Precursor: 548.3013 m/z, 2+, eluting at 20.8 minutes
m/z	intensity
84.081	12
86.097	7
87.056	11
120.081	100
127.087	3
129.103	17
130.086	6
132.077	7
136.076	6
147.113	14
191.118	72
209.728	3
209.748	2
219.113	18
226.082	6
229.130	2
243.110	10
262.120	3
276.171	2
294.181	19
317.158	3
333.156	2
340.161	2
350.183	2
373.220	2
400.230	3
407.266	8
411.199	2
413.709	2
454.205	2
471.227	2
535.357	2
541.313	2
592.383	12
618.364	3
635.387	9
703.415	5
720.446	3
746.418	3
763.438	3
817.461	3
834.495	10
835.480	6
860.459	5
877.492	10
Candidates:
* AFNQGK[+43.0058]IFK (prob. 80%)
Peak assignments: 147.11 -> y1 +K; 294.18 -> y2 +F; 407.27 -> y3 +I; 635.39 -> y5 +GK[+43.0058]; 877.49 -> y7 +NQ; 219.11 -> b2 +AF; 333.16 -> b3 +N; 129.10 -> y1-H2O; 130.09 -> y1-NH3; 276.17 -> y2-H2O; 618.36 -> y5-NH3; 746.42 -> y6-NH3; 860.46 -> y7-NH3; 191.12 -> a2; 229.13 -> int(GK[+43.0058]); 243.11 -> int(NQ); 262.12 -> int(FN); 84.08 -> immonium K-NH3; 86.10 -> immonium L/I; 87.06 -> immonium N; 120.08 -> immonium F

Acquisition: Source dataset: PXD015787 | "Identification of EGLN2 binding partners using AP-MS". Origin (species): Homo sapiens. Sample conditions: material: cell lysate GST pull-down; extract: GST affinity purification, tryptic peptides. Proteins were cut into peptides with trypsin. Fragmentation by HCD; spectra measured on Q Exactive.